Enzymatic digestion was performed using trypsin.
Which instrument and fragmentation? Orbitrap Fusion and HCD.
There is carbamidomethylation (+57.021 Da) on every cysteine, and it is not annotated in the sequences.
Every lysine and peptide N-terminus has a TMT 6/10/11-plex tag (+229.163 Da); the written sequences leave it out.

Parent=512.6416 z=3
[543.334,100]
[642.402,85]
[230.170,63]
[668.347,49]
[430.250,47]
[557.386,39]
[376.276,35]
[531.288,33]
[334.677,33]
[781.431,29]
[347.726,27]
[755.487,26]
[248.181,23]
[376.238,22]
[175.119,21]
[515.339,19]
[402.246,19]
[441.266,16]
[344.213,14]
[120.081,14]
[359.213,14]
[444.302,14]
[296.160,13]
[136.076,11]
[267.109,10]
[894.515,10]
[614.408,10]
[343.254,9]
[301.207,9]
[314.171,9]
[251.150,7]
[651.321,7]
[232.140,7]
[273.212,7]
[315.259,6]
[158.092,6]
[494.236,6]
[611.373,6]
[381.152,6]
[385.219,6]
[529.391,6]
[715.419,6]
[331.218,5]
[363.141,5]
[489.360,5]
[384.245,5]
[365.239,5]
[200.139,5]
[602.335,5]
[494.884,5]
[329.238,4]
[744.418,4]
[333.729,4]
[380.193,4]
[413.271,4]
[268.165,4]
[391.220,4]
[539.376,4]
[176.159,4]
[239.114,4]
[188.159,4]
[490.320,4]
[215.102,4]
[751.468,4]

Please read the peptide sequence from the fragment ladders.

In neutral form, the 3+ precursor at m/z 512.6416 has a mass of 1534.903 Da.

y series, read from the C-terminus, starting from water plus a proton (19.018):
y1 175.119: +156.101 = R
y3 402.246: +227.127 = tentatively A + R, or L/I + N, or Q + V, order unknown
y4 531.288: +129.042 = E
y5 668.347: +137.059 = H
y6 781.431: +113.084 = L/I
y7 894.515: +113.084 = L/I
From the final y ion to the full peptide (MH+): 641.40 = a gap that this step does not resolve

b series read N-terminus first; origin at a proton (1.007):
b1 359.213: +358.206 = E with the terminal +229.16
b2 430.250: +71.037 = A
b3 543.334: +113.084 = L/I
b4 642.402: +99.068 = V
b5 755.487: +113.085 = L/I

These singly charged ions give only part of the sequence: EALVLLHE<227.127>R. L = Leu or Ile.

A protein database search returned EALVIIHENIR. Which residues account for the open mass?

227.127 = NI (calculated 227.127)
Calculated mass 1534.903 Da; observed 1534.903 Da.

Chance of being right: 0.99
Marked peaks: {"y(1)-17": 158.092, "y(1)": 175.119, "cleaved tag": 230.170, "internal HE-28": 239.114, "internal IH": 251.150, "internal HE": 267.109, "a(1)": 331.218, "y(5)(2+)": 334.677, "b(1)": 359.213, "internal HEN-18": 363.141, "internal IHE": 380.193, "internal HEN": 381.152, "y(3)-17": 385.219, "y(6)(2+)": 391.220, "y(3)": 402.246, "b(2)": 430.250, "internal IHEN": 494.236, "a(3)": 515.339, "y(4)": 531.288, "b(3)": 543.334, "a(4)": 614.408, "b(4)": 642.402, "y(5)-17": 651.321, "y(5)": 668.347, "b(5)": 755.487, "y(6)": 781.431, "y(7)": 894.515}